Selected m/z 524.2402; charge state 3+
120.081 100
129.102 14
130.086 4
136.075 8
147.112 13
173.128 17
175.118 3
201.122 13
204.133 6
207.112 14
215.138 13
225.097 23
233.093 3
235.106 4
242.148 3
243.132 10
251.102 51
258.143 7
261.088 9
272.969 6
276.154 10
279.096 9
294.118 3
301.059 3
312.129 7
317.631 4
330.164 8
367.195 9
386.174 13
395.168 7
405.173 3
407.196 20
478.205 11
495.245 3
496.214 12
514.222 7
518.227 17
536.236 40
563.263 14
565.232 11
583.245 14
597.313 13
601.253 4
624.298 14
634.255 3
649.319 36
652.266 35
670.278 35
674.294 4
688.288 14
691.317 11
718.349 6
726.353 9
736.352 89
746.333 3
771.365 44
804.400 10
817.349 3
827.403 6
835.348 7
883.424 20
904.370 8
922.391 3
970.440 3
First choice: SHSTTSSFSIEMEK (99%)
Chemical formula: C65H103N17O26S | Theoretical neutral mass: 1569.6981 Da | Error: +0.4 ppm | Explained intensity: 66% | Protein match: Nuclear receptor coactivator 4 (NCOA4, Q13772) | Residues: 274-287 | Taxon: Homo sapiens | Order taken from the database: S1-H2
Peak assignments:
* 120.081 = imm. F
* 129.102 = y1-H2O
* 130.086 = y1-NH3
* 147.112 = y1
* 173.128 = SI-CO internal
* 201.122 = SI internal
* 207.112 = SF-CO internal
* 215.138 = IE-CO internal
* 225.097 = b2
* 233.093 = EM-CO internal
* 235.106 = SF internal
* 243.132 = IE internal
* 258.143 = y2-H2O
* 261.088 = EM internal
* 276.154 = y2
* 294.118 = b3-H2O
* 312.129 = b3
* 330.164 = SIE internal
* 395.168 = b4-H2O
* 407.196 = y3
* 496.214 = b5-H2O
* 514.222 = b5
* 518.227 = y4-H2O
* 536.236 = y4
* 583.245 = b6-H2O
* 601.253 = b6
* 649.319 = y5
* 670.278 = b7-H2O
* 688.288 = b7
* 718.349 = y6-H2O
* 736.352 = y6
* 817.349 = b8-H2O
* 835.348 = b8
* 883.424 = y7
* 904.370 = b9-H2O
* 922.391 = b9
* 970.440 = y8

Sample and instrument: The sample was taken from Homo sapiens. How were the ions fragmented? By HCD.